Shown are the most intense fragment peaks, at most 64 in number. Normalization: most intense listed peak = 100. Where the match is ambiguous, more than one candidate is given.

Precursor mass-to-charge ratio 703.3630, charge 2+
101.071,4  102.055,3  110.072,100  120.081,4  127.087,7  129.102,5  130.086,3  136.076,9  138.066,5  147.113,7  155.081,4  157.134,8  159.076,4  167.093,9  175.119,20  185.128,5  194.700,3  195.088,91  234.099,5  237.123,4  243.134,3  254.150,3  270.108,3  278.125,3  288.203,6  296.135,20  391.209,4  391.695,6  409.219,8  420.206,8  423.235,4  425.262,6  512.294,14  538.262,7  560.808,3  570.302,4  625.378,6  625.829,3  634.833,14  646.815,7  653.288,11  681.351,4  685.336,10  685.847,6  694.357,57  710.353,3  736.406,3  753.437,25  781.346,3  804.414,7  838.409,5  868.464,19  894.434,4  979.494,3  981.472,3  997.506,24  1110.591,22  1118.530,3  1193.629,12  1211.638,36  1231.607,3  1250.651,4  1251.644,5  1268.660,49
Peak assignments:
175.119  y1
288.203  y2
425.262  y3
512.294  y4
625.378  y5
753.437  y6
868.464  y7
997.506  y8
1110.591  y9
1211.638  y10
1268.660  y11
634.833  y11++
195.088  b2
296.135  b3
409.219  b4
538.262  b5
653.288  b6
781.346  b7
894.434  b8
981.472  b9
1118.530  b10
1231.607  b11
736.406  y6-NH3
979.494  y8-H2O
1193.629  y10-H2O
1250.651  y11-H2O
1251.644  y11-NH3
625.829  y11-H2O++
278.125  b3-H2O
391.209  b4-H2O
167.093  a2
694.357  precursor-H2O++
159.076  internal GT
243.134  internal LE
101.071  imm(Q)
102.055  imm(E)
110.072  imm(H)
Peptide candidates:
1. HGTLEDQLSHLR | firm, 99%
Precursor error: +0.3 ppm
Intensity explained: 81%
Backbone bonds with an ion: 11 of 11
Protein's organism: Homo sapiens
Measured neutral mass: 1404.711 Da

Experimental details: Taxonomy: Homo sapiens. Sample conditions: material: saliva; clinical group: healthy; fraction: 1. Fragmentation = HCD.